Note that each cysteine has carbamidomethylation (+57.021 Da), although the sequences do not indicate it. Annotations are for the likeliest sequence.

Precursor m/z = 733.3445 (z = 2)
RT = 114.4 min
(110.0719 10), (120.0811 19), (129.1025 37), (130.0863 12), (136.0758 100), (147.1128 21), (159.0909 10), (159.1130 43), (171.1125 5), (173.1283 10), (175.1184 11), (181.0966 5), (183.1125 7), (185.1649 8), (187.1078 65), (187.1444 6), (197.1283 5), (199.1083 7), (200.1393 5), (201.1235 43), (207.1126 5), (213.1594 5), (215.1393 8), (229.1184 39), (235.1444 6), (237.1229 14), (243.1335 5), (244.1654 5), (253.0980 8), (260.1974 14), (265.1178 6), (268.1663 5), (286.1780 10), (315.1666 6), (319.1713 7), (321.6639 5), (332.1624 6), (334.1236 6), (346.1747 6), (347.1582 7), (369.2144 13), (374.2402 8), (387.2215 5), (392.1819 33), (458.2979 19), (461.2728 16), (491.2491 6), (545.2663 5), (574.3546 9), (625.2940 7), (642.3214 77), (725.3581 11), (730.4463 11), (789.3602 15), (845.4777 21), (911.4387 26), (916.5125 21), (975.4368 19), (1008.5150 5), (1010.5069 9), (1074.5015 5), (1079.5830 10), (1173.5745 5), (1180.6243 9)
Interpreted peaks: 175.1184 y1 +R, 319.1713 y3 +SG, 545.2663 y5 +PE, 642.3214 y6 +P, 321.6639 y6 2+, 789.3602 y7 +M[+15.9949], 975.4368 y8 +W, 1074.5015 y9 +V, 229.1184 b2 +DL, 392.1819 b3 +Y, 491.2491 b4 +V, 625.2940 y6-NH3, 725.3581 y7-CH4SO, 911.4387 y8-CH4SO, 1010.5069 y9-CH4SO, 1173.5745 y10-CH4SO, 201.1235 a2, 136.0758 Imm-Y, 159.0909 Imm-W
Top hit: DLYVWM[+15.9949]PPESGR
P(correct): 99%
Other possibilities: -
PTMs: oxidation on M6 | Elemental formula: C66H96N16O20S | Calculated monoisotopic mass: 1464.6708 Da | Precursor mass error: +2.5 ppm | Intensity explained: 45% | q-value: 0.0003 | Protein match: Gelsolin-like protein 1 (gsnl-1, Q21253) | Position in protein: 171-182 | Precursor neutral mass: 1464.674 Da | Stretches of unproven order: D1-L2, P8-E9, S10-G11

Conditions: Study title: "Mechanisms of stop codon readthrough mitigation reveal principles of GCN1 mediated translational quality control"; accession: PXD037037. The study covers Caenorhabditis elegans and Homo sapiens. Proteins were cut into peptides with trypsin. Mass spectrometer Q Exactive HF, fragmentation HCD.